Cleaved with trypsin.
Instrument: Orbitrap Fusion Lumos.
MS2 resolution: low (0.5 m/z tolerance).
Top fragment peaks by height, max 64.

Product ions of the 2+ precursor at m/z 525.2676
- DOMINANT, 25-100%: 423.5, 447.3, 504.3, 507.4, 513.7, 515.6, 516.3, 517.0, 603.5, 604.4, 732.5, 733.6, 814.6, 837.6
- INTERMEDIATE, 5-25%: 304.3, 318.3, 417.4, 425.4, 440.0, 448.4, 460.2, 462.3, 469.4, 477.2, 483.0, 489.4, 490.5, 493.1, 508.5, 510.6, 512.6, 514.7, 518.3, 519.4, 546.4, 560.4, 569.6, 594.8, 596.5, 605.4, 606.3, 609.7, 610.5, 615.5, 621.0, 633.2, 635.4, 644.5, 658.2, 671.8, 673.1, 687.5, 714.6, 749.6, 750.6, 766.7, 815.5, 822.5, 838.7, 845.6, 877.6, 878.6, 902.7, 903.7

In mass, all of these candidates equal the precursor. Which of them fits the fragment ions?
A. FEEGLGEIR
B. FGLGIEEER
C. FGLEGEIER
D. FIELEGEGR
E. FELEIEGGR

Choice C (FGLEGEIER). Ion types: b and y; matched: 4 for A, 6 for B, 12 for C, 1 for D and 2 for E.

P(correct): 99%
Peak assignments: y2 at 304.3, b3 at 318.3, y3 at 417.4, y7^2+ at 423.5, b4 at 447.3, b4 13C at 448.4, b5 at 504.3, precursor-H2O^2+ at 516.3, y4 at 546.4, y5 at 603.5, y5 13C at 604.4, y6 at 732.5, y6 13C at 733.6, y7 at 845.6, y8 at 902.7, y8 13C at 903.7